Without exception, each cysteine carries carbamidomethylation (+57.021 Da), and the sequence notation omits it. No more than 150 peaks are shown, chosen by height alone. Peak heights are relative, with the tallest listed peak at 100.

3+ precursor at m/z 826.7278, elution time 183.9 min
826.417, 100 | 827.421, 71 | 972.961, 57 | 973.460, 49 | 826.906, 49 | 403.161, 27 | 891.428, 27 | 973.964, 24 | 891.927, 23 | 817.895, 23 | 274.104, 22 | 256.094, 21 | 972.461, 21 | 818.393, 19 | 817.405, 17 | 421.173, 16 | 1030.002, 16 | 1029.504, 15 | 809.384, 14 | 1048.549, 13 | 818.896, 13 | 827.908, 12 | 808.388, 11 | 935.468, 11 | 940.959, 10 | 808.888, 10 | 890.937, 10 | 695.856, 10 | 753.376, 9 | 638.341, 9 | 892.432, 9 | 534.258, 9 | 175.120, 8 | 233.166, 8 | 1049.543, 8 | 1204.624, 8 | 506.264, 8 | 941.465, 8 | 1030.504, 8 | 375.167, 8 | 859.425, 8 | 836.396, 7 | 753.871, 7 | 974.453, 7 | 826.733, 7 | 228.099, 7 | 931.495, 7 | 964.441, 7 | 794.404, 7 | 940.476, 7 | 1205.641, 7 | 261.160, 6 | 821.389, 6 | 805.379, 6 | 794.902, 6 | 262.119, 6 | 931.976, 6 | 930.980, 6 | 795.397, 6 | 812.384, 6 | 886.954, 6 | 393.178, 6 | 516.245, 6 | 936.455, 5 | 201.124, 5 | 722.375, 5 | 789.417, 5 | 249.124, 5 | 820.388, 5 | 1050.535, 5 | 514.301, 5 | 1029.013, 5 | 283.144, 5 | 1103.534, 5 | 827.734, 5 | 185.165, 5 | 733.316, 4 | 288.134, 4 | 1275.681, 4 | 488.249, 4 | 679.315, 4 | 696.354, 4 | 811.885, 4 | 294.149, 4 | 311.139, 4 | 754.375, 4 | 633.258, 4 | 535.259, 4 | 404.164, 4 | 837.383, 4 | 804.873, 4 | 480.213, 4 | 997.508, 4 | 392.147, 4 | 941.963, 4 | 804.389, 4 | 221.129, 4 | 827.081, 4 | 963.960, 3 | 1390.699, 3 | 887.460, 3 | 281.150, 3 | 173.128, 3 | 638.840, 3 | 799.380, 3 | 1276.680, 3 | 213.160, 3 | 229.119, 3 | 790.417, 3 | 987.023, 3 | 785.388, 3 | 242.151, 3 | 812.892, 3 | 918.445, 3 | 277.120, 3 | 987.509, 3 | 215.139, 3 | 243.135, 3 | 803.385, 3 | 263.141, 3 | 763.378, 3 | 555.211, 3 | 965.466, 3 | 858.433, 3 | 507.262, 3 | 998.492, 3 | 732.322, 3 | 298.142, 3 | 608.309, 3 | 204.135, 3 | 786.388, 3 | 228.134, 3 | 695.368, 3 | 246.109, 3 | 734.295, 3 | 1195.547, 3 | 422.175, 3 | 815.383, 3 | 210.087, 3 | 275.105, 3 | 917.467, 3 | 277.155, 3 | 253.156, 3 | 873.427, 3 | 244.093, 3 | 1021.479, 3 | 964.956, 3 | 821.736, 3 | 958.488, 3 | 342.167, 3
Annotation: 185.17 = int(VI-28), 213.16 = int(VI), 221.13 = int(TF-28), 228.13 = int(AGV), 233.17 = int(FI-28), 244.09 = int(N(deam)AG), 246.11 = a3, 249.12 = int(TF), 256.09 = b3-18, 261.16 = int(FI), 274.10 = b3, 275.11 = b3 M+1, 277.12 = y2-17, 277.16 = int(IY), 283.14 = int(YF-28), 294.15 = y2, 311.14 = int(YF), 392.15 = int(FED), 393.18 = a4, 403.16 = b4-18, 404.16 = b4-18 M+1, 421.17 = b4, 422.18 = b4 M+1, 480.21 = y4, 506.26 = a5, 516.25 = b5-18, 534.26 = b5, 535.26 = b5 M+1, 555.21 = int(YFED), 608.31 = y5, 638.34 = y12(2+), 638.84 = y12(2+) M+1, 679.32 = b6-18, 695.86 = y13(2+), 696.35 = y13(2+) M+1, 753.38 = y14(2+), 753.87 = y14(2+) M+1, 754.38 = y14(2+) M+2, 809.38 = y15-17(2+), 817.90 = y15(2+), 818.39 = y15(2+) M+1, 818.90 = y15(2+) M+2, 836.40 = y7, 859.43 = y16-64(2+), 891.43 = y16(2+), 891.93 = y16(2+) M+1, 892.43 = y16(2+) M+2, 917.47 = y8-18, 918.45 = y8-17, 935.47 = y8, 940.96 = y17-64(2+), 941.47 = y17-64(2+) M+1, 941.96 = y17-64(2+) M+2, 963.96 = y17-18(2+), 964.44 = y17-17(2+), 972.96 = y17(2+), 973.46 = y17(2+) M+1, 973.96 = y17(2+) M+2, 1029.50 = y18(2+), 1030.00 = y18(2+) M+1, 1030.50 = y18(2+) M+2, 1048.55 = y9, 1204.62 = y11, 1275.68 = y12, 1276.68 = y12 M+1, 1390.70 = y13
Candidate: DGTFIYFEDN(deam)AGVIVNNKGEM(ox)K
How sure: secure, 98%
Modified residues: deamidation on N10 and oxidation on M21 | Chemical formula: C109H164N26O38S | Monoisotopic mass: 2477.1421 Da | Error: +7.9 ppm | Matched intensity: 51% | Source protein: Large ribosomal subunit protein uL14 (rpl-23, P48158) | Organism: Caenorhabditis elegans | Precursor neutral mass: 2477.162 Da | Stretches of unproven order: D1-T3, G12-V13, G19-E20, M21-K22

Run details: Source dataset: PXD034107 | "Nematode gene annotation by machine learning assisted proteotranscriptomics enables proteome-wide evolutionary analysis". Derived from Caenorhabditis elegans. Conditions of this sample: fraction: gel slice 7. The proteins had been digested by trypsin. Data were collected with HCD fragmentation on Q Exactive.